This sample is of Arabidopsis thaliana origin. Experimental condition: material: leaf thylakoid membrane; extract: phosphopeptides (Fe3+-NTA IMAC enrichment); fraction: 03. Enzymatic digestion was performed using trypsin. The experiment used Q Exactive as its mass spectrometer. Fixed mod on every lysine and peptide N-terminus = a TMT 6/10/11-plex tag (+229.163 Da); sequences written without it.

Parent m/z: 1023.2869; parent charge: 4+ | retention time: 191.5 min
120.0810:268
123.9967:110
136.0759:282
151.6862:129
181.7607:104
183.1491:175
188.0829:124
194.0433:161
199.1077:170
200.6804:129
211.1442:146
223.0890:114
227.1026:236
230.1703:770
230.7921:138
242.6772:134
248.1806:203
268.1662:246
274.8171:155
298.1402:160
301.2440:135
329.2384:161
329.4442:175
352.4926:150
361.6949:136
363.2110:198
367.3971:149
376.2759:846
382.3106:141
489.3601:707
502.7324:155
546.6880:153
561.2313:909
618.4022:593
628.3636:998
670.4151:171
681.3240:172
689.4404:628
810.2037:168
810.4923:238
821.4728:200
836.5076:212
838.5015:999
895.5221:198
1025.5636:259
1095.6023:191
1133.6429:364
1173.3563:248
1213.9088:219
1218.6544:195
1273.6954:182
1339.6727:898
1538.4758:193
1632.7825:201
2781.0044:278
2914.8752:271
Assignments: 838.5015 (b7), 628.3636 (b5), 561.2313 (internal-PGGSFD), 1339.6727 (b12), 376.2759 (y1), 230.1703 (intact tag), 489.3601 (y2), 689.4404 (y4), 618.4022 (y3), 1133.6429 (y8), 136.0759 (Imm-Y), 120.0810 (Imm-F), 268.1662 (internal-GPL), 227.1026 (internal-PE), 836.5076 (y5), 821.4728 (b7-NH3), 895.5221 (b8), 1095.6023 (b10), 183.1491 (internal-PL-CO), 199.1077 (internal-PE-CO), 329.2384 (b1), 298.1402 (internal-PEA), 211.1442 (internal-PL), 301.2440 (a1)
ID: VAGNGPLGEAEDLLYPGGSFDPLGLATDPEAFAELK isolated at M+1 (confidence 90%)
Formula: C180[13C]8H288N40[15N]2O59
Intensity explained: 65%
Cleavages seen: 12 of 35